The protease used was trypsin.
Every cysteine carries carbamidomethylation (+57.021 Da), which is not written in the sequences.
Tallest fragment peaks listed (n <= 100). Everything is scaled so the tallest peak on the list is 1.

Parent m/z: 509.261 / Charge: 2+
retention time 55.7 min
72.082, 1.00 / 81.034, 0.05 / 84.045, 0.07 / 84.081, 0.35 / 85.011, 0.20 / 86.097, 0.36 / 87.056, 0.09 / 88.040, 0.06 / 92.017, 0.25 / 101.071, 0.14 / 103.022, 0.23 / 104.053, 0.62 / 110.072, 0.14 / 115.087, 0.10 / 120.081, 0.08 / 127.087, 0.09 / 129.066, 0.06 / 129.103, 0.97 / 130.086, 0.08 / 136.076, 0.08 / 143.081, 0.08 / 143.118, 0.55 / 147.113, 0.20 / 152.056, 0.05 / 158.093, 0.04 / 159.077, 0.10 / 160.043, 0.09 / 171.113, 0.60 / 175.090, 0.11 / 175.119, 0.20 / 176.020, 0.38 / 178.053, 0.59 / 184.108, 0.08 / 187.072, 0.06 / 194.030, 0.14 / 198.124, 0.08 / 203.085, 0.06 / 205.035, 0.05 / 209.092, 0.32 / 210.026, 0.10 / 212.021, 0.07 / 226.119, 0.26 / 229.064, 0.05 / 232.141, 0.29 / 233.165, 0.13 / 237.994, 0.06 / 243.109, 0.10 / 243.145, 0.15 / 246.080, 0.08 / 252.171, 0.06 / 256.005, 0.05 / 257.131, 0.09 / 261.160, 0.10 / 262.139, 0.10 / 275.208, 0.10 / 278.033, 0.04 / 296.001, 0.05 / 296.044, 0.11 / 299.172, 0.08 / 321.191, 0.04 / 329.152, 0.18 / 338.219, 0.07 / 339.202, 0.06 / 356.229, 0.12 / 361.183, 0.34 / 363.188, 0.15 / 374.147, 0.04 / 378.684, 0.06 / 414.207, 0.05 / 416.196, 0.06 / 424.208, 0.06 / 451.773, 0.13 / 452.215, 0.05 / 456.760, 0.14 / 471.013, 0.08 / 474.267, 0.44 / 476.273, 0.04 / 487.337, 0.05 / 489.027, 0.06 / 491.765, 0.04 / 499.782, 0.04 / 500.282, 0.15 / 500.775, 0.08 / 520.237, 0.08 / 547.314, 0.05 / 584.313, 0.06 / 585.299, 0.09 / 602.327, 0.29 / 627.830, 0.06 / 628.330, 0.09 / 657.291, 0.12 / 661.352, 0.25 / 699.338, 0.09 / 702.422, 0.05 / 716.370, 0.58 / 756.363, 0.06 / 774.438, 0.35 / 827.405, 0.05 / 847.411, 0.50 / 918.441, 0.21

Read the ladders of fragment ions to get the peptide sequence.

At charge 2+, a precursor m/z of 509.261 gives a neutral mass of 1016.507 Da.

Reading the y ions from the C-terminus, with water plus a proton (19.018) as the start:
y1 175.119: +156.101 = R
y2 232.141: +57.022 = G
y3 361.183: +129.042 = E
y4 474.267: +113.084 = L/I
y5 602.327: +128.060 = Q
y6 716.370: +114.043 = N
y7 847.411: +131.041 = M
y8 918.441: +71.030 = A
Delta (MH+ - last y): 99.07 = V

b ladder as read from the N-terminus, with a proton (1.007) as the base:
b2 171.113: +170.106 = a gap that could be A + V, or G + L/I
b4 416.196: +245.083 = a gap that could be M + N

The peptide VAMNQIEGR is the match, with a theoretical mass of 1016.507 Da. Note that the steps do not separate L from I.

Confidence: 99%
Fragment matches:
ion	m/z
V immonium	72.082
E-H2O immonium	84.045
L/I immonium	86.097
N immonium	87.056
Q immonium	101.071
M immonium	104.053
a2	143.118
y1-NH3	158.093
b2	171.113
y1	175.119
y2	232.141
y3	361.183
internal-MNQ	374.147
b4	416.196
y7++	424.208
y4	474.267
y5-H2O	584.313
y5-NH3	585.299
y5	602.327
y6-NH3	699.338
y6	716.370
y7	847.411
y8	918.441
Likely also present: NKLNALTDK (2+, m/z 508.79): y1 147.113, b2 243.145, y2 262.139, b3 356.229, y3 363.188, y4 476.273, y6 661.352, y7 774.438